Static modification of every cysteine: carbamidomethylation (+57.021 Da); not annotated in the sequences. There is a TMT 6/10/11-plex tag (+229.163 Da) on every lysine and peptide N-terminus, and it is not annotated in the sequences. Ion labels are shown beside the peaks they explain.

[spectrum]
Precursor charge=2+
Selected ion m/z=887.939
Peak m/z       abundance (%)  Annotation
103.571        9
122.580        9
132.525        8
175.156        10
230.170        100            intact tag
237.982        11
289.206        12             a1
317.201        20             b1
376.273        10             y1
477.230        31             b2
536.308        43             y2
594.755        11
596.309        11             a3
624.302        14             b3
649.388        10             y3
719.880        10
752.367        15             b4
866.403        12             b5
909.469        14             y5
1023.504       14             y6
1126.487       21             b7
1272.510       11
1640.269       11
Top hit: SCFQNMEICK, 99%
Formula: C69[13C]8H125N17[15N]2O22S3; Calculated mass: 1773.8618 Da; Bonds covered: 8 of 9; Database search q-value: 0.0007; Observed mass: 1773.863 Da

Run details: The sample was prepared from Homo sapiens. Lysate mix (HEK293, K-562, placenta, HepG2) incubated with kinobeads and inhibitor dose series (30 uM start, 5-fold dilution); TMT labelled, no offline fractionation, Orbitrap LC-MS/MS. Experimental condition: material: lysate mix of HEK293, K-562, HepG2 cells and placenta; method: kinobeads pull-down, TMT labelled. Enzymatic digestion was performed using trypsin.